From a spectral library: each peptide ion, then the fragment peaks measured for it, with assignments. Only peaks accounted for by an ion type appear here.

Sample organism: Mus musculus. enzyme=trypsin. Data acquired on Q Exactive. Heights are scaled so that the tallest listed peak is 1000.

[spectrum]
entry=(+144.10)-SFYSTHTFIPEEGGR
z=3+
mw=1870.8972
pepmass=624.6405
m/e,rel_int,Ion
110.071,659,imm. H
120.081,155,imm. F
136.076,153,imm. Y
145.108,304,cleaved tag
158.092,100,y1-NH3
175.119,316,y1
199.108,87,int PE-CO
209.092,101,int PE-H2O
227.103,123,int PE
232.141,105,b1
289.161,182,y3
356.144,82,int PEE
379.210,91,b2
418.202,168,y4
425.205,102,b6-H2O^2
434.209,199,b6^2
475.728,519,b7-H2O^2
484.733,235,b7^2
514.281,104,a3
542.273,192,b3
547.246,132,y5
611.296,155,b4-H2O
627.273,107,y6-NH3
629.306,98,b4
644.300,1000,y6
712.343,257,b5-H2O
730.355,119,b5
757.384,200,y7
904.452,255,y8
1005.500,205,y9
Reliability: firm, 99%

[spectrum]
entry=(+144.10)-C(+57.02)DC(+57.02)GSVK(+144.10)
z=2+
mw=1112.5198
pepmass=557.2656
m/e,rel_int,Ion
145.108,411,cleaved tag
277.145,215,a1
291.215,1000,y1
305.140,221,b1
390.283,211,y2
420.167,283,b2
459.304,48,y3-H2O
477.315,111,y3
534.336,231,y4
548.262,53,precursor-H2O^2
552.201,42,a3
580.195,70,b3
637.218,96,b4
676.355,42,y5-H2O
694.367,439,y5
696.254,57,a5
706.241,143,b5-H2O
724.251,173,b5
791.380,49,y6-H2O
795.322,42,a6
805.310,82,b6-H2O
809.395,241,y6
823.319,63,b6
Reliability: firm, 99%

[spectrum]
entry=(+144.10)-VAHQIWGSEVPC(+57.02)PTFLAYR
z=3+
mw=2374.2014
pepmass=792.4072
m/e,rel_int,Ion
110.071,219,imm. H
120.081,137,imm. F
136.076,208,imm. Y
145.108,194,cleaved tag
159.092,452,imm. W
175.119,481,y1
230.096,337,int PC(+57.02)-CO
249.123,82,int TF
258.090,306,int PC(+57.02)
290.669,541,b4^2
315.215,114,b2
328.165,91,int PTF-H2O
337.162,76,int AHQ
346.176,103,int PTF
347.211,163,b5^2
409.217,76,y3
424.279,200,a3
440.252,78,b6^2
452.274,316,b3
459.261,99,int PTFL
468.762,301,b7^2
503.273,172,b8-H2O^2
512.280,83,b8^2
522.302,130,y4
552.337,113,a4
567.794,87,b9-H2O^2
580.332,844,b4
665.419,87,a5
669.373,99,y5
693.416,546,b5
770.422,75,y6
867.472,792,y7
879.498,83,b6
1027.499,138,y8
1124.554,1000,y9
1152.593,83,b9
Reliability: firm, 99%

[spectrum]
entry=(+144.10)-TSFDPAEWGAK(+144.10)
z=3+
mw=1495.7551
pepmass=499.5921
m/e,rel_int,Ion
102.055,54,imm. E
145.109,48,cleaved tag
159.092,455,imm. W
169.097,20,int PA
218.161,30,a1
246.157,40,b1
291.215,314,y1
294.667,116,y4-NH3^2
298.141,30,int PAE
333.189,33,b2
362.252,194,y2
419.274,559,y3
452.263,58,a3
462.248,23,b3-H2O
480.257,103,b3
577.273,31,b4-H2O
595.285,1000,b4
605.353,208,y4
692.338,68,b5
716.385,64,y5-H2O
734.396,54,y5
735.382,34,a6
763.375,104,b6
864.422,20,a7
892.418,65,b7
Reliability: firm, 99%

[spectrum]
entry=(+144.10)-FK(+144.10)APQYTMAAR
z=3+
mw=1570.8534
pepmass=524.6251
m/e,rel_int,Ion
120.081,127,imm. F
136.076,569,imm. Y
145.109,574,cleaved tag
158.092,255,y1-NH3
175.119,911,y1
226.119,147,int PQ
229.129,170,y2-NH3
246.156,250,y2
282.691,429,b2^2
300.166,164,y3-NH3
317.192,207,y3
318.209,873,b3^2
366.736,130,b4^2
430.765,1000,b5^2
448.234,478,y4
512.297,284,b6^2
518.950,316,precursor-NH3^3
549.281,745,y5
553.816,305,b7-H2O^2
562.821,185,b7^2
564.375,230,b2
635.412,290,b3
640.849,144,y10^2
712.345,836,y6
823.376,304,y7-NH3
840.404,335,y7
860.523,193,b5
937.456,695,y8
1008.492,268,y9
Reliability: firm, 99%

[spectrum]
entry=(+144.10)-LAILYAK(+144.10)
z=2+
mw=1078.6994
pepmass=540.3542
m/e,rel_int,Ion
136.076,152,imm. Y
145.108,644,cleaved tag
157.134,39,int AI-CO
185.129,94,int AI
230.198,165,a1
258.193,303,b1
277.156,34,int LY
291.215,1000,y1
298.212,194,int AIL
301.235,46,a2
329.231,609,b2
362.252,912,y2
414.320,275,a3
442.315,664,b3
461.276,48,int AILY
525.316,997,y3
527.405,42,a4
555.399,278,b4
638.400,877,y4
718.463,52,b5
751.485,296,y5
822.522,493,y6
Reliability: firm, 99%